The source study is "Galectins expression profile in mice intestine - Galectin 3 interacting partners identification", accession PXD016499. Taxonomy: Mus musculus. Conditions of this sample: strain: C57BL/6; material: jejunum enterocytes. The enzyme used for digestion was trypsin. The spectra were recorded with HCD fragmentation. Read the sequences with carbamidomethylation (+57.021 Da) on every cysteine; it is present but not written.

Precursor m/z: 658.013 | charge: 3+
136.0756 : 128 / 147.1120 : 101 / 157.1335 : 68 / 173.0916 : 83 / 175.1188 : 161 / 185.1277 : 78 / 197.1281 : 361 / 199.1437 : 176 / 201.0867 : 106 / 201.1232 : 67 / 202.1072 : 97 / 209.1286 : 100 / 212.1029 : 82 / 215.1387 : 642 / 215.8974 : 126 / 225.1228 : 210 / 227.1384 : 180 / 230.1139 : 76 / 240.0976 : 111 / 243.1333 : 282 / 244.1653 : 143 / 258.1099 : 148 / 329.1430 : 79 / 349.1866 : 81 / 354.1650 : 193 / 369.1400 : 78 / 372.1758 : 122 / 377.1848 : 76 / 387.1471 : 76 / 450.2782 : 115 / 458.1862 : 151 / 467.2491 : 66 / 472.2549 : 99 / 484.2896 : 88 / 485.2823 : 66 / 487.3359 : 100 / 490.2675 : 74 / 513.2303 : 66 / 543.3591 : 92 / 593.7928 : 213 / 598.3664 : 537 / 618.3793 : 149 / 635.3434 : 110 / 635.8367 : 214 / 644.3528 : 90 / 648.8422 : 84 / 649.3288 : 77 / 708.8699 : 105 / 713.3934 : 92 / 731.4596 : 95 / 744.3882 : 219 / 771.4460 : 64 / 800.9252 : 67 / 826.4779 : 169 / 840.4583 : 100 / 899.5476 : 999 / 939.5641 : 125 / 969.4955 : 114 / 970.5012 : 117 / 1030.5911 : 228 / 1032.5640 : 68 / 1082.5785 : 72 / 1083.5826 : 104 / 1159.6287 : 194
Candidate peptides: {"EIEIAEQEMPALMALRK": "99%"}
Share of listed intensity explained: 54%
Backbone bonds with an ion: 12 of 16
Source protein: Putative adenosylhomocysteinase 3 (Ahcyl2, Q68FL4)
Location: 202-218
Species: Mus musculus
Measured neutral mass: 1971.017 Da
Fragment assignments: 147.1120 y1; 157.1335 int. IA-CO; 173.0916 int. AE-CO; 185.1277 int. IA; 201.0867 int. AE; 215.1387 a2; 225.1228 b2-H2O; 230.1139 int. EQ-CO; 240.0976 int. EQ-H2O; 243.1333 b2; 258.1099 int. EQ; 329.1430 int. AEQ; 354.1650 b3-H2O; 372.1758 b3; 450.2782 y8++; 458.1862 int. AEQE; 467.2491 b4-H2O; 487.3359 y4; 618.3793 y5; 635.3434 y11-H2O++; 635.8367 y11-NH3++; 644.3528 y11++; 708.8699 y12++; 731.4596 y6; 744.3882 y13++; 800.9252 y14++; 899.5476 y8; 1030.5911 y9; 1159.6287 y10